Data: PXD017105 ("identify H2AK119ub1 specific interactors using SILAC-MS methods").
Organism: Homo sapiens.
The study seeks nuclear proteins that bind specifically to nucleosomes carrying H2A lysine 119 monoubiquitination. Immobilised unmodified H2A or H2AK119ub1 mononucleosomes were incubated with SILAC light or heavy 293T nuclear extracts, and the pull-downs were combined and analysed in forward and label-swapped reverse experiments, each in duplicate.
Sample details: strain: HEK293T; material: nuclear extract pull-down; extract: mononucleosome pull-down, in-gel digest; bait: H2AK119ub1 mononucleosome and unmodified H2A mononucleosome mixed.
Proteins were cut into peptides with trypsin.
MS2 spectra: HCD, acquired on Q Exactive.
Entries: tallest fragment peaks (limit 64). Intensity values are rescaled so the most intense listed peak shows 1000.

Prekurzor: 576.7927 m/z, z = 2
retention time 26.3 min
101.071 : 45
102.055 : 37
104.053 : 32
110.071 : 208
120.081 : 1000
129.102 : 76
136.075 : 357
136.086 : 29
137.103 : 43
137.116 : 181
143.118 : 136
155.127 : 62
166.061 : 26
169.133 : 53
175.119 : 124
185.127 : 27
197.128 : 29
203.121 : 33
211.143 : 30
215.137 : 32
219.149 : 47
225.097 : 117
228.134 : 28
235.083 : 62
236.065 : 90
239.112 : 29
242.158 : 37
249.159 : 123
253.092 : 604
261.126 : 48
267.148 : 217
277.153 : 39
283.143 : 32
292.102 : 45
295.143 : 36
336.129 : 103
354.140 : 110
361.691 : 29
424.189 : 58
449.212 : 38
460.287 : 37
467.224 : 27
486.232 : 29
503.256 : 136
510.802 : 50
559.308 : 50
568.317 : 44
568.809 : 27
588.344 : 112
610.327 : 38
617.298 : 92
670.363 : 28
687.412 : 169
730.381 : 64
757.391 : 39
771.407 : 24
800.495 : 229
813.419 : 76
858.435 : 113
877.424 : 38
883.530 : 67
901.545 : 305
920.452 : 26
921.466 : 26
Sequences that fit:
#1 FFSTNSNLSK(+8) (moderate, 75%)
Observed mass: 1151.571 Da
Interpreted peaks: {"y_1": 155.127, "y_2": 242.158, "y_6": 670.363, "y_7": 771.407, "y_8": 858.435, "y_9²⁺": 503.256, "b_2": 295.143, "y_1-H2O": 137.116, "a_2": 267.148, "imm. F": 120.081}